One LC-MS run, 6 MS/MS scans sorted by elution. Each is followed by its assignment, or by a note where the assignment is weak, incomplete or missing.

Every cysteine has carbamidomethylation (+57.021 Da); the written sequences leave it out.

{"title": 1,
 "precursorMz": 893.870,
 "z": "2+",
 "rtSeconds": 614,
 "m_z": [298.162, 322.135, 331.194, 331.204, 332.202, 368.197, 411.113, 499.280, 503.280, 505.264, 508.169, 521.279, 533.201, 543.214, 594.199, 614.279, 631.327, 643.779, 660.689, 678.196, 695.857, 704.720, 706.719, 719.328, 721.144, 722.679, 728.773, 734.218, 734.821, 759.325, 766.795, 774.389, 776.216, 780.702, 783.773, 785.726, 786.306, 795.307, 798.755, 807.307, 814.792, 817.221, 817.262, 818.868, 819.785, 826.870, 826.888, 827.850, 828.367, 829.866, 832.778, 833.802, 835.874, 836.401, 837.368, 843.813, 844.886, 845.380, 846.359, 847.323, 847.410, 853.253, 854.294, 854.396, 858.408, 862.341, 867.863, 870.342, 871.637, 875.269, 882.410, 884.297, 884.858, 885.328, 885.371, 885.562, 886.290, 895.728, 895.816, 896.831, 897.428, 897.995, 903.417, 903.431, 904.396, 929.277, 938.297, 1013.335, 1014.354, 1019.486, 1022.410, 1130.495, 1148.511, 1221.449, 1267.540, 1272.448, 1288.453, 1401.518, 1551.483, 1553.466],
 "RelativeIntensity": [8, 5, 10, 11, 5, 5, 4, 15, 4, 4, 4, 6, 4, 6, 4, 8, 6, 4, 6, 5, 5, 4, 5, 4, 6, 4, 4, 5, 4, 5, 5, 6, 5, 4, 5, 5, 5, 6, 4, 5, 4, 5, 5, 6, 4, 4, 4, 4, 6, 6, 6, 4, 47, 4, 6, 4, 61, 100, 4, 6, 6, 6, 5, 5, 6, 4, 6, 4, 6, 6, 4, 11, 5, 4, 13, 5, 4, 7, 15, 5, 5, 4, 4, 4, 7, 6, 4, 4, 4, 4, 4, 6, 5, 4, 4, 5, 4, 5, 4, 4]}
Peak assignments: y3+ +PSK = 331.194, y5+ +PA = 499.280, y8+ +TSS = 774.389, y9+ +E = 903.431, y13+ = 1401.518, b8+ = 884.297, b9+ +E = 1013.335, b12+ +TSS = 1288.453, b14++ +PA = 728.773, y11-NH3+ = 1130.495, b4-H2O+ = 368.197, b8-H3PO4+ = 786.306, precursor-H3PO4++ = 844.886, precursor-H2O++ = 884.858, precursor-H3PO4++ iso1 = 845.380
Possible identities:
#1 GKAES(ph)SEDETSSPAPSK: 50%
#2 GKAESS(ph)EDETSSPAPSK: 40%
Same sequence; the site is what is uncertain.

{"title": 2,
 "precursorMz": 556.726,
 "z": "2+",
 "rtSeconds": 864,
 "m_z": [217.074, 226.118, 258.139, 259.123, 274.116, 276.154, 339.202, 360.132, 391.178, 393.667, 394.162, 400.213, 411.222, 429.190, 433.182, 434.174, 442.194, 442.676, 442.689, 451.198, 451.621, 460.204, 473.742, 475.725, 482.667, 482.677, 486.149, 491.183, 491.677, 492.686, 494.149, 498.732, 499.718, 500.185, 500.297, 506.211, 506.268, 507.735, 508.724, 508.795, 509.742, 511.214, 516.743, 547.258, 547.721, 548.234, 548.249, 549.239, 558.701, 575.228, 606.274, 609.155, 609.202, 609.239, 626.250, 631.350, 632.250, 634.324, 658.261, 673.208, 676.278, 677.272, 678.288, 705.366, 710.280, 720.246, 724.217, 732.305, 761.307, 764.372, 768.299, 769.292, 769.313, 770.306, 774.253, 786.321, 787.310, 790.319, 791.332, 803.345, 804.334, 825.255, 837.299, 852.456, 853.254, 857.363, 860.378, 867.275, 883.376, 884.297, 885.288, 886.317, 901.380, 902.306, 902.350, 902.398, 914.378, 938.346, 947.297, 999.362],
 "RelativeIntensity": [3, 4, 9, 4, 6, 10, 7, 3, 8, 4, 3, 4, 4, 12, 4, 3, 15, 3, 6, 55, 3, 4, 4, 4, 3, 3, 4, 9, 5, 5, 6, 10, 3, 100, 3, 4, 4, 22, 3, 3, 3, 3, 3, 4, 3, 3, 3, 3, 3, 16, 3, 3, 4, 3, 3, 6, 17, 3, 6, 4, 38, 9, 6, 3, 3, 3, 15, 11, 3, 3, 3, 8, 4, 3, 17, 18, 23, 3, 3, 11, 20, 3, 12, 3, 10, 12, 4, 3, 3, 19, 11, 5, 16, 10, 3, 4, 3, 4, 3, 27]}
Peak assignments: y2+ +EK = 276.154, y3+ +D = 391.178, y4+ +D = 506.211, y5+ +S(ph) = 673.208, y6+ +T = 774.253, y7+ +Q = 902.306, y8+ +P = 999.362, y8++ = 500.185, b3+ +LPQ = 339.202, b7+ = 837.299, y5-H3PO4+ = 575.228, y6-H3PO4+ = 676.278, y7-H3PO4+ = 804.334, y7-H2O+ = 884.297, y7-NH3+ = 885.288, y8-H3PO4+ = 901.380, y8-H3PO4++ = 451.198, y8-H2O++ = 491.183, y8-NH3++ = 491.677, precursor-H3PO4++ = 507.735, precursor-H2O++ = 547.721, int(PQ) = 226.118, int(PQTS(ph)DD) = 724.217
Possible identities:
#1 LPQTS(ph)DDEK: 98%
Modifications: phosphorylation on S5
Monoisotopic mass: 1111.4435 Da
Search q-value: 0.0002
Order not fixed by the main ion series: E8-K9

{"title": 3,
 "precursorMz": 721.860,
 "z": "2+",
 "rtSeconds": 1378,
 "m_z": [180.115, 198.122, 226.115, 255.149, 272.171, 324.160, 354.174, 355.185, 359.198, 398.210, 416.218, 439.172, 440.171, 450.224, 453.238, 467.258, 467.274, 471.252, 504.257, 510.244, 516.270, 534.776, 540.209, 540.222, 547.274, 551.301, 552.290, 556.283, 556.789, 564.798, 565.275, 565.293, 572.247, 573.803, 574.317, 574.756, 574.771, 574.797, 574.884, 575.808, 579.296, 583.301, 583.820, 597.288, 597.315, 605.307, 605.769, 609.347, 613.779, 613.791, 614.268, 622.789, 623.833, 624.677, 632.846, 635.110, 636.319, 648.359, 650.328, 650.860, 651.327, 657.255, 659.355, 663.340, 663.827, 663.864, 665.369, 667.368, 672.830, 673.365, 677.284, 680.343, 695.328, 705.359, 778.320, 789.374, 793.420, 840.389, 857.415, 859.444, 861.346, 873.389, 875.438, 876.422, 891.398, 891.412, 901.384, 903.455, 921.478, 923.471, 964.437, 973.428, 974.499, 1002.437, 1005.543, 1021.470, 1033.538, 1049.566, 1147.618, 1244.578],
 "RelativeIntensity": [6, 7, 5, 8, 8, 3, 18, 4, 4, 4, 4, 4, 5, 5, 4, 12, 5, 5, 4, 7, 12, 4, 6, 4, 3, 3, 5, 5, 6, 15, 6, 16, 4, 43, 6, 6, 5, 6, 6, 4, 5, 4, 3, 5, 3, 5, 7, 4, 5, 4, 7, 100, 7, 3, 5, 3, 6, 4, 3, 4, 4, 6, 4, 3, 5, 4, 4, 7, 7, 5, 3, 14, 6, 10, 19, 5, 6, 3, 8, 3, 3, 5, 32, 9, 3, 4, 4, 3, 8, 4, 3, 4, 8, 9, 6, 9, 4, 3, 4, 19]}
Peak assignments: y2+ +PR = 272.171, y3+ +S(ph) = 439.172, y4+ +T = 540.222, y5+ +H = 677.284, y6+ +T = 778.320, y7+ +I = 891.412, y8++ +Q = 510.244, y10+ +PQ = 1244.578, y10++ = 622.789, y2-NH3+ = 255.149, y5-H3PO4+ = 579.296, y6-H3PO4+ = 680.343, y7-H3PO4+ = 793.420, y7-H2O+ = 873.389, y8-H3PO4+ = 921.478, y8-NH3+ = 1002.437, y9-H3PO4+ = 1049.566, y10-H3PO4++ = 573.803, y10-H2O++ = 613.791, y10-NH3++ = 614.268
Possible identities:
#1 VVPQQITHTS(ph)PR: 85%
#2 VVPQQITHT(ph)SPR: 15%
Same sequence; the site is what is uncertain.
Modifications: phosphorylation on S10
Monoisotopic mass: 1441.7079 Da
Order not fixed by the main ion series: P3-Q4, P11-R12

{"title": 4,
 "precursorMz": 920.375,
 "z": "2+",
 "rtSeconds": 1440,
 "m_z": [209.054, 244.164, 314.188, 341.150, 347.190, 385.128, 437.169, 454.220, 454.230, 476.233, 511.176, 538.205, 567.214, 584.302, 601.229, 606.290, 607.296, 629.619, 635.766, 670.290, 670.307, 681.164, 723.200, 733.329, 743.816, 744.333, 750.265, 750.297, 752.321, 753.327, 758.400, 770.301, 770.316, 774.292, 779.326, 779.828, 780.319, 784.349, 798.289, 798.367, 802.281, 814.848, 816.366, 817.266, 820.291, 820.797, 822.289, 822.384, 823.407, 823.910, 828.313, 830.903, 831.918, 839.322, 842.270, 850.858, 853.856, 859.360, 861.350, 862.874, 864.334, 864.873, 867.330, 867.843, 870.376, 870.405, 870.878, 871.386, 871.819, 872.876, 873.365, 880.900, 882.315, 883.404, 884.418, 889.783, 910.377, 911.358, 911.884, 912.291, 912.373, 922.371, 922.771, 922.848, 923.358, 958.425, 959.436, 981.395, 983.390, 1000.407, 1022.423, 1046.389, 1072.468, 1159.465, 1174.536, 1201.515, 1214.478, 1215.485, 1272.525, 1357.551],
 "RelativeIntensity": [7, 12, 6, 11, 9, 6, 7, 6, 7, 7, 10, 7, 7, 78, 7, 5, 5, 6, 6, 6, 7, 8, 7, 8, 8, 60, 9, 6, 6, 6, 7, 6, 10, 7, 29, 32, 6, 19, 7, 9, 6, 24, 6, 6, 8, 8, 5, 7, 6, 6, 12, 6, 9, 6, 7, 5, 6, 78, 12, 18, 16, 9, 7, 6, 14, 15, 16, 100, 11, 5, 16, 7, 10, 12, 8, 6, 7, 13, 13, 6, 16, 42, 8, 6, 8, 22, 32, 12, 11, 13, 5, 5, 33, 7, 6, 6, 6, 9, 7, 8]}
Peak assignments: y2+ +PK = 244.164, y5+ +PEN = 584.302, y6+ +C = 744.333, y7+ +D = 859.360, y8+ +V = 958.425, y9+ +N = 1072.468, y10+ +E = 1201.515, y14++ = 828.313, b8+ = 882.315, b9+ +V = 981.395, y11-H2O++ = 635.766, y12-H3PO4+ = 1357.551, y13-H3PO4++ = 743.816, y14-H3PO4++ = 779.326, y15-H3PO4++ = 814.848, b5-H3PO4+ = 454.230, b7-H3PO4+ = 670.307, b7-H2O+ = 750.265, b8-H3PO4+ = 784.349, b9-H3PO4+ = 883.404, precursor-H3PO4++ = 871.386, precursor-H2O++ = 911.358, y14-H3PO4++ iso1 = 779.828
Possible identities:
#1 IAAES(ph)SENVDCPENPK: 70%
#2 IAAESS(ph)ENVDCPENPK: 25%
Same sequence; the site is what is uncertain.

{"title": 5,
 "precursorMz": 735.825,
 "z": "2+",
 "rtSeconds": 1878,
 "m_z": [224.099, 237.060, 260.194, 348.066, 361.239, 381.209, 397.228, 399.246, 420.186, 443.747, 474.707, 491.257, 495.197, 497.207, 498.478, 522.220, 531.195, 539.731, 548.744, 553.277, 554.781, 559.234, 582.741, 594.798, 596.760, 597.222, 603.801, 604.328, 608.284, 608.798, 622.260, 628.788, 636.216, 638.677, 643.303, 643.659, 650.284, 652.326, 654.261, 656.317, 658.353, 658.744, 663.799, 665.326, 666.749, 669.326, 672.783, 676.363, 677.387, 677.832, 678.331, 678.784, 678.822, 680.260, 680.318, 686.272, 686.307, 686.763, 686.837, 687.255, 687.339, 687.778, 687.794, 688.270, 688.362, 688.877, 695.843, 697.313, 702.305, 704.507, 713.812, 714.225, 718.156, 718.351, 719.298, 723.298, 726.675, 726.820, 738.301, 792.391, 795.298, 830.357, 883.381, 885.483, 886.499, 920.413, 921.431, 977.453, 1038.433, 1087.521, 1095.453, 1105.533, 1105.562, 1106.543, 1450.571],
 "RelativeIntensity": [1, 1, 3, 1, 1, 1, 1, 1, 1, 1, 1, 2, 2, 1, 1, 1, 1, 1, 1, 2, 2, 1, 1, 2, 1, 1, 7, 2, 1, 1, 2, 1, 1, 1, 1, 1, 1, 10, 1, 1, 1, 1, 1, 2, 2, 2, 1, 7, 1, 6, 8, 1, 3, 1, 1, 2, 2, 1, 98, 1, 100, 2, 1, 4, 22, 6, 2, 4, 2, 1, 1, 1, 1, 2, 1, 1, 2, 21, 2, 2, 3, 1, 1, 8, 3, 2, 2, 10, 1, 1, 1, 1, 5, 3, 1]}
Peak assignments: y2+ +LK = 260.194, y3+ +T = 361.239, y5+ +WE = 676.363, y8+ +GED = 977.453, y9++ +K = 553.277, y10++ +T = 603.801, y11++ +P = 652.326, b6+ = 680.260, y5-H2O+ = 658.353, y10-H2O++ = 594.798, b7-H3PO4+ = 697.313, b8-H3PO4+ = 883.381, b10-H2O++ = 597.222, b11-NH3++ = 654.261, a2+ = 237.060, precursor-H3PO4++ = 686.837, precursor-H2O++ = 726.820, precursor-H3PO4++ iso1 = 687.339
Possible identities:
#1 S(ph)PTKGEDWETLK: 99%
Modifications: phosphorylation on S1
Monoisotopic mass: 1469.6439 Da
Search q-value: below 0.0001
Order not fixed by the main ion series: G5-E6, W8-E9, L11-K12

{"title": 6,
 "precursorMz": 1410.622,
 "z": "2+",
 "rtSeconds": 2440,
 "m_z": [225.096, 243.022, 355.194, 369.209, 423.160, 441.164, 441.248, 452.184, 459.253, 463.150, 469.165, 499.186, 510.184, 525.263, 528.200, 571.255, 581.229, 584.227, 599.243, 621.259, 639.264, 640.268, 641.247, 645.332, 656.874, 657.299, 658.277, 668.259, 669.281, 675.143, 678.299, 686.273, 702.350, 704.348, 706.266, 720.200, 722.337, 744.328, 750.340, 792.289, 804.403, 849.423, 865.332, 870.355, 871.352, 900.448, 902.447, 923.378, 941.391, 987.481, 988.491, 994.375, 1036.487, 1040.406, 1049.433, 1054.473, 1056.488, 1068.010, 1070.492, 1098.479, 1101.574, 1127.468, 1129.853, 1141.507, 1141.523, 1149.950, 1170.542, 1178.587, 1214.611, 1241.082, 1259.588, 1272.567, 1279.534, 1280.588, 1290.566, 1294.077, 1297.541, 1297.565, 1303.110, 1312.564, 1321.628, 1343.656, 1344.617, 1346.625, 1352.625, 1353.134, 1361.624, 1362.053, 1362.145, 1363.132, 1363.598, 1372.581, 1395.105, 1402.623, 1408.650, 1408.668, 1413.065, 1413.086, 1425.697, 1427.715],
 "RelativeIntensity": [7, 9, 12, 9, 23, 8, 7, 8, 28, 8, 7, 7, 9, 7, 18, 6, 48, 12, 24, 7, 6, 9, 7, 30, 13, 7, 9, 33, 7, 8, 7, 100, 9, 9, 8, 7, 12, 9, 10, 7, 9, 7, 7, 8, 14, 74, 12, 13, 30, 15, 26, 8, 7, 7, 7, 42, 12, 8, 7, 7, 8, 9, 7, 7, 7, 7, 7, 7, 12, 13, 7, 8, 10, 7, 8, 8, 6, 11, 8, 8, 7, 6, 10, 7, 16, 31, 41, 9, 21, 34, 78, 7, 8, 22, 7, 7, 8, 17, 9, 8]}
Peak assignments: y4+ = 459.253, y5+ +W = 645.332, y6+ +G = 702.350, y8+ +PT = 900.448, y9+ +S = 987.481, y11+ +NL = 1214.611, y13+ +PN = 1425.697, b2+ +SH = 225.096, b4+ +SE = 441.164, b5+ +S = 528.200, b6+ +A = 599.243, b7+ +S = 686.273, b9+ +PS = 870.355, b10+ +A = 941.391, b11+ +L = 1054.473, b12+ +S = 1141.507, y3-NH3+ = 355.194, y4-H2O+ = 441.248, y13-NH3+ = 1408.668, y13-H2O++ = 704.348, b4-H2O+ = 423.160, b5-H2O+ = 510.184, b6-H2O+ = 581.229, b7-H2O+ = 668.259, b10-H2O+ = 923.378, b14-H3PO4+ = 1297.565, a7+ = 658.277, precursor-H3PO4++ = 1361.624, int(PSAL) = 369.209, int(PTGWSQ) = 657.299
Possible identities:
#1 SHSESASPSALSSS(ph)PNNLSPTGWSQPK: 55%
#2 SHSESASPSALSS(ph)SPNNLSPTGWSQPK: 45%
Same sequence; the site is what is uncertain.

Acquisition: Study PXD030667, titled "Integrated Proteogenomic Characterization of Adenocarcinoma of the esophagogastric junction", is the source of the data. The sample under study is from Homo sapiens. Protease for the digest: trypsin. Data were collected on autoflex.